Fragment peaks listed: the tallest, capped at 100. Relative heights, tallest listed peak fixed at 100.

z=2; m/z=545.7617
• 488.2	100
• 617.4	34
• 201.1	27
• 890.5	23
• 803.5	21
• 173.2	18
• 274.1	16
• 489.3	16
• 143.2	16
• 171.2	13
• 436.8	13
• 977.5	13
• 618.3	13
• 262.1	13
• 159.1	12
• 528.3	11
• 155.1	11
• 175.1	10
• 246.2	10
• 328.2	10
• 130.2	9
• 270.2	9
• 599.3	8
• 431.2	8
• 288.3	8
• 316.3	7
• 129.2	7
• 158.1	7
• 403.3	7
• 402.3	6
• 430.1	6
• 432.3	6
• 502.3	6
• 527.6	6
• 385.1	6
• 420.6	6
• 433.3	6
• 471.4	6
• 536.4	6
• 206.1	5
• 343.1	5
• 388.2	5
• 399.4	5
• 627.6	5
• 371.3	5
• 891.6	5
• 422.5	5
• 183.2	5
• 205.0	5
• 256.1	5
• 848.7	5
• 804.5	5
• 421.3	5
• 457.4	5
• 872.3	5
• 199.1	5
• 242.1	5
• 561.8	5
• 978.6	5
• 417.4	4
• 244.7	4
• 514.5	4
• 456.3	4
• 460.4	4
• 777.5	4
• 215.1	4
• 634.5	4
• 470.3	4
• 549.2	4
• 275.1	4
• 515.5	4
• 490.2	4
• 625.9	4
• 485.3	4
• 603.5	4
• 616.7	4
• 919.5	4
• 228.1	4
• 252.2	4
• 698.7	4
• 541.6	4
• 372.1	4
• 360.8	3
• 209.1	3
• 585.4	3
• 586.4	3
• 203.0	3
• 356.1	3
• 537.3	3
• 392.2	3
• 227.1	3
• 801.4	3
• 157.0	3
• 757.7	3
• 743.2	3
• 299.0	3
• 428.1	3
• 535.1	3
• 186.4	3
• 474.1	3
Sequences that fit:
1. LSSWEPESR (confident, 99%)
Modifications: none
Chemical formula: C47H71N13O17
Monoisotopic mass: 1089.5091 Da
Share of listed intensity explained: 46%
Order not fixed by the main ion series: P6-E7
Ion assignments: imm. W = 159.1; a_2 = 173.2; y_1 = 175.1; b_2-H2O = 183.2; b_2 = 201.1; y_2 = 262.1; b_3-H2O = 270.2; b_3 = 288.3; y_7-H2O^2+ = 436.8; b_4-H2O = 456.3; y_4-H2O = 470.3; y_4 = 488.2; b_5-H2O = 585.4; y_5-H2O = 599.3; y_5 = 617.4; y_5 iso1 = 618.3; y_6 = 803.5; y_6 iso1 = 804.5; y_7 = 890.5; y_7 iso1 = 891.6; y_8 = 977.5; y_8 iso1 = 978.6

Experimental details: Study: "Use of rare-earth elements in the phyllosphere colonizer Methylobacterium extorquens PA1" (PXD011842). The sample originates from Methylorubrum extorquens PA1. Sample details: strain: PA1; material: bacterial cells. Proteolysis: trypsin. The fragmentation method was HCD, and the measurements were made on Orbitrap Fusion. Fragment m/z values are accurate only to about 0.5.